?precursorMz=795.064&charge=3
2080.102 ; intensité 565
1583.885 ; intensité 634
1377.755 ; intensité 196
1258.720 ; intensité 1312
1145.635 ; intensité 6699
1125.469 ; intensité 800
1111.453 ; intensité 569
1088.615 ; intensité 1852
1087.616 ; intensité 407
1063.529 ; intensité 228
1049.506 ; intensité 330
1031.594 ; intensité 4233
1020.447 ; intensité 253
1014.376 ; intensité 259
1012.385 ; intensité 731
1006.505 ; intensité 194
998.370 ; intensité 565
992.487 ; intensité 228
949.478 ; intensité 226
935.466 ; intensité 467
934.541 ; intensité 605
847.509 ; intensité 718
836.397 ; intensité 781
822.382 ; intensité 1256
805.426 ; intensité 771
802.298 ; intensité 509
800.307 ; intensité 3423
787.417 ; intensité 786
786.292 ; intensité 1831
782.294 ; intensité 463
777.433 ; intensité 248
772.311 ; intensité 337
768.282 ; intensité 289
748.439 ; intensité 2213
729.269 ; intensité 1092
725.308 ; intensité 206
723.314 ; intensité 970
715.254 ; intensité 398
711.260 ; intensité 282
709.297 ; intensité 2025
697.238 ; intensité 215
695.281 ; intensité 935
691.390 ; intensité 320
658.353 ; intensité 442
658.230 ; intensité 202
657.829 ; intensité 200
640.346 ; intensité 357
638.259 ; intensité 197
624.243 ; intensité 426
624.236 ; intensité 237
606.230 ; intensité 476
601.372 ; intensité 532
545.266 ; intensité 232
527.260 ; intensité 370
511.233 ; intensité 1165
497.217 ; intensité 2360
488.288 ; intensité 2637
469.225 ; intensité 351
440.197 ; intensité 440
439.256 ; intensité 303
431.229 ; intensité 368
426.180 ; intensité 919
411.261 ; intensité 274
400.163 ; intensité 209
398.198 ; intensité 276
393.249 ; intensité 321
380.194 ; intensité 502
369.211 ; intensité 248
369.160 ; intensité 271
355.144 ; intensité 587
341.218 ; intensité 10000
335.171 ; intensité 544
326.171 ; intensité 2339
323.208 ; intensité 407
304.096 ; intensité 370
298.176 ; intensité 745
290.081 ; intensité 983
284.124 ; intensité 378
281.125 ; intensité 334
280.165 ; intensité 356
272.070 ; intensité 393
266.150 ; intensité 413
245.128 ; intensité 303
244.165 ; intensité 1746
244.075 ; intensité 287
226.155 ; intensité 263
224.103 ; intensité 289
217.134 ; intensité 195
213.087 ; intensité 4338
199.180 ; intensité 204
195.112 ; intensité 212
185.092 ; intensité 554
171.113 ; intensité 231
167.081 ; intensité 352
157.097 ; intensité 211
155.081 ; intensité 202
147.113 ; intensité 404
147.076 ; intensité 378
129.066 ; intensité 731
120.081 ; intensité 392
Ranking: {"E(+14.02)C(+57.02)PPC(+57.02)AAPDLLGGPSVFIFPPK": "45%"}
Observed mass: 2382.170 Da
Interpreted peaks: 147.11 y1 +K; 244.17 y2 +P; 341.22 y3 +P; 171.11 y3^2; 488.29 y4 +F; 601.37 y5 +I; 748.44 y6 +F; 847.51 y7 +V; 934.54 y8 +S; 1031.59 y9 +P; 1088.62 y10 +G; 1145.64 y11 +G; 1258.72 y12 +L; 1583.89 y15 +PDL; 2080.10 y20; 304.10 b2 +E(+14.02)C(+57.02); 658.23 b5 +PPC(+57.02); 729.27 b6 +A; 800.31 b7 +A; 1012.39 b9 +PD; 1125.47 b10 +L; 226.16 y2-18; 323.21 y3-18; 711.26 b6-18; 782.29 b7-18; 772.31 a7; 155.08 internal-GP; 157.10 internal-PS-28; 167.08 internal-PS-18; 185.09 internal-PS; 195.11 internal-PP; 213.09 internal-PD; 217.13 internal-FP-28; 245.13 internal-FP; 284.12 internal-APD; 326.17 internal-PDL; 355.14 internal-C(+57.02)PP; 400.16 internal-PC(+57.02)AA; 426.18 internal-PPC(+57.02)A; 431.23 internal-PSVF; 439.26 internal-PDLL; 497.22 internal-PPC(+57.02)AA; 120.08 imm(F)

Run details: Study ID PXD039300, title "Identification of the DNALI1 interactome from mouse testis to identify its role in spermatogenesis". In terms of species, the sample is from Mus musculus. The sample: material: testis; genotype: wild type; treatment: anti-DNALI1 immunoprecipitation; extract: anti-DNALI1 immunoprecipitate; method: Orbitrap Fusion HCD DDA. Proteolysis was carried out with trypsin. Multiply charged fragments may be listed at their singly charged m/z, since the data were charge-deconvoluted.